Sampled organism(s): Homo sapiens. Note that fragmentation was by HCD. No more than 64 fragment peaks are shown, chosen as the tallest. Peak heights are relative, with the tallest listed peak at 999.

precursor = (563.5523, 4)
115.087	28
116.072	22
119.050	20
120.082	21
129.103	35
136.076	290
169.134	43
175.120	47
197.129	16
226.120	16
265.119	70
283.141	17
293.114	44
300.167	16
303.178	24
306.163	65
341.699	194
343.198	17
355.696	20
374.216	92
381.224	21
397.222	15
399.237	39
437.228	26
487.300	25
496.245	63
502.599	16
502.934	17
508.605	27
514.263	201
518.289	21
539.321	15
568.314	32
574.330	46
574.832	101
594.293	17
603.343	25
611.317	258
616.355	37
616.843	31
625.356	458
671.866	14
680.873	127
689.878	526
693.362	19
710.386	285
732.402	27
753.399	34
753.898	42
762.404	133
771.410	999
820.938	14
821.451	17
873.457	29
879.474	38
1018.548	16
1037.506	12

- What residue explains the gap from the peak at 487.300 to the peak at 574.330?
  Observed difference: 87.030. Matching residue: serine (S). Residue mass: 87.032.

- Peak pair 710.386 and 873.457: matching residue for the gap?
  A gap of 163.071 fits tyrosine (Y), residue mass 163.063.

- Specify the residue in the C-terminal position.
  Arginine, symbol R.

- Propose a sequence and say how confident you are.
  GNKVDPVYETLRFGTSLAQR
P(correct): 0.99

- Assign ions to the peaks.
  120.08 (immonium F), 136.08 (immonium Y), 169.13 (internal PV-CO), 175.12 (y1), 197.13 (internal PV), 265.12 (internal YE-CO), 283.14 (b3-NH3), 293.11 (internal YE), 300.17 (b3), 303.18 (y2), 306.16 (b6²⁺), 343.20 (internal KVD), 355.70 (b7²⁺), 374.22 (y3), 381.22 (b4-H2O), 399.24 (b4), 437.23 (b8²⁺), 487.30 (y4), 514.26 (b5), 518.29 (y9²⁺), 574.33 (y5), 574.83 (y10²⁺), 594.29 (b6-NH3), 611.32 (b6), 616.36 (y11-H2O²⁺), 616.84 (y11-NH3²⁺), 625.36 (y11²⁺), 680.87 (y12-H2O²⁺), 689.88 (y12²⁺), 693.36 (b7-NH3), 710.39 (b7), 732.40 (y7), 762.40 (y13-H2O²⁺), 771.41 (y13²⁺), 820.94 (y14²⁺), 873.46 (b8), 879.47 (y8), 1018.55 (y9-NH3)